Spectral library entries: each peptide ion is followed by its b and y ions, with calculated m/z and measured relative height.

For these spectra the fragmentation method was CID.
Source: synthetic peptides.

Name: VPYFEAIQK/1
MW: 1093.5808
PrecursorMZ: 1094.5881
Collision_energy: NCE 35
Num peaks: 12
360.192 30 b3
388.255 30 y3
459.293 320 y4
507.260 20 b4
588.335 170 y5
636.303 170 b5
707.340 839 b6
735.404 470 y6
820.424 999 b7
898.467 290 y7
948.483 799 b8
995.520 340 y8

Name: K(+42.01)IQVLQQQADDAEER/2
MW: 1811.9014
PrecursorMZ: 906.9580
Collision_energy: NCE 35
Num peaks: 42
284.197 120 b2
304.162 140 y2
403.170 20 y7²⁺
412.255 320 b3
433.204 260 y3
440.766 30 b7²⁺
467.199 20 y8²⁺
504.241 310 y4
504.795 50 b8²⁺
511.324 559 b4
531.228 20 y9²⁺
540.314 20 b9²⁺
595.258 30 y10²⁺
597.828 60 b10²⁺
619.268 629 y5
624.408 639 b5
651.800 20 y11²⁺
655.341 80 b11²⁺
690.859 50 b12²⁺
701.334 30 y12²⁺
734.295 490 y6
752.466 460 b6
755.381 20 b13²⁺
765.363 529 y13²⁺
805.332 679 y7
819.902 50 b14²⁺
821.905 60 y14²⁺
880.525 460 b7
933.391 559 y8
1008.584 330 b8
1061.449 919 y9
1079.621 240 b9
1189.508 999 y10
1194.648 230 b10
1302.592 859 y11
1309.675 160 b11
1380.712 210 b12
1401.661 420 y12
1509.754 90 b13
1529.719 280 y13
1638.797 90 b14
1642.803 10 y14

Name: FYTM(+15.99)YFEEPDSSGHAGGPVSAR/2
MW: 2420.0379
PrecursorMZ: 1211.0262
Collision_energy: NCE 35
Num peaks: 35
529.309 56 y5
559.222 28 b4
586.331 42 y6
643.352 155 y7
714.389 169 y8
722.285 56 b5
776.853 14 y16²⁺
850.387 56 y17²⁺
851.448 127 y9
869.354 42 b6
889.854 14 b15²⁺
908.470 113 y10
918.365 14 b16²⁺
931.919 28 y18²⁺
995.502 98 y11
998.396 42 b7
1005.437 42 y19²⁺
1044.936 70 b19²⁺
1055.960 113 y20²⁺
1082.534 366 y12
1127.439 113 b8
1137.492 42 y21²⁺
1197.561 28 y13
1294.613 999 y14
1339.519 56 b10
1423.656 225 y15
1513.583 28 b12
1552.699 169 y16
1570.604 28 b13
1699.767 141 y17
1707.663 56 b14
1778.700 84 b15
1835.722 28 b16
1862.830 28 y18
1892.743 28 b17

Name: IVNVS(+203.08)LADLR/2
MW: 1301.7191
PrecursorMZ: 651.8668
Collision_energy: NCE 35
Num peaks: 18
213.160 260 b2
288.203 919 y2
327.203 490 b3
403.230 809 y3
426.271 999 b4
474.267 879 y4
545.791 500 y8²⁺
587.351 390 y5
595.325 40 y9²⁺
716.383 10 b5
829.467 90 b6
877.463 979 y6
900.504 20 b7
976.531 200 y7
1015.531 320 b8
1090.574 529 y8
1128.615 10 b9
1189.642 10 y9

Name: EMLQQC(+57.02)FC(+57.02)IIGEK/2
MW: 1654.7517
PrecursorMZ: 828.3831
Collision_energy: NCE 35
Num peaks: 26
261.090 40 b2
276.155 30 y2
333.177 519 y3
374.174 50 b3
446.261 350 y4
502.233 60 b4
513.741 20 y8²⁺
559.345 170 y5
577.770 80 y9²⁺
630.292 90 b5
641.800 220 y10²⁺
698.342 789 y11²⁺
719.376 549 y6
763.862 30 y12²⁺
790.322 90 b6
866.444 500 y7
937.391 90 b7
1026.475 969 y8
1097.421 40 b8
1154.533 999 y9
1210.505 130 b9
1282.592 250 y10
1323.589 280 b10
1380.611 20 b11
1395.676 50 y11
1509.653 70 b12

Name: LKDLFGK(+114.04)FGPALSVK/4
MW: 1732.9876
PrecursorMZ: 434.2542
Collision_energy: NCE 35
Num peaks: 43
147.113 60 y1
167.110 20 y3²⁺
223.652 130 y4²⁺
242.186 30 b2
246.181 70 y2
306.180 20 b7³⁺
307.697 380 y6²⁺
309.186 290 b5²⁺
333.213 649 y3
336.208 150 y7²⁺
337.697 30 b6²⁺
354.210 30 y9³⁺
355.203 50 b8³⁺
357.213 50 b3
373.217 110 y10³⁺
374.210 110 b9³⁺
406.561 410 b10³⁺
409.742 220 y8²⁺
422.240 130 y11³⁺
446.297 529 y4
458.766 290 b7²⁺
459.934 160 y12³⁺
467.934 120 b12³⁺
470.297 100 b4
496.945 40 b13³⁺
498.277 20 y13³⁺
517.334 310 y5
529.968 10 b14³⁺
530.811 100 y9²⁺
532.300 150 b8²⁺
540.975 180 y14³⁺
559.322 909 y10²⁺
560.811 480 b9²⁺
609.338 40 b10²⁺
614.387 130 y6
617.366 150 b5
632.856 40 y11²⁺
644.856 999 b11²⁺
671.409 50 y7
674.387 30 b6
701.398 70 b12²⁺
744.914 20 b13²⁺
818.477 30 y8

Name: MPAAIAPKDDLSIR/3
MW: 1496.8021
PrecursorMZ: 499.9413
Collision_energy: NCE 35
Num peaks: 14
300.138 20 b3
371.175 10 b4
472.264 50 y8²⁺
484.259 50 b5
488.319 30 y4
507.783 30 y9²⁺
555.296 10 b6
564.325 50 y10²⁺
599.843 80 y11²⁺
603.346 10 y5
635.362 310 y12²⁺
683.888 999 y13²⁺
718.373 20 y6
943.521 20 y8

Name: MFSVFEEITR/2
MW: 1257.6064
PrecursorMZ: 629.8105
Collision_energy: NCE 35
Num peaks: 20
276.167 100 y2
279.116 290 b2
366.148 110 b3
389.251 90 y3
397.706 20 y6²⁺
447.240 360 y7²⁺
465.217 60 b4
490.756 20 y8²⁺
518.293 160 y4
564.290 70 y9²⁺
612.285 120 b5
647.336 360 y5
741.328 40 b6
794.404 999 y6
870.370 30 b7
893.473 210 y7
980.505 889 y8
983.454 60 b8
1084.502 30 b9
1127.573 70 y9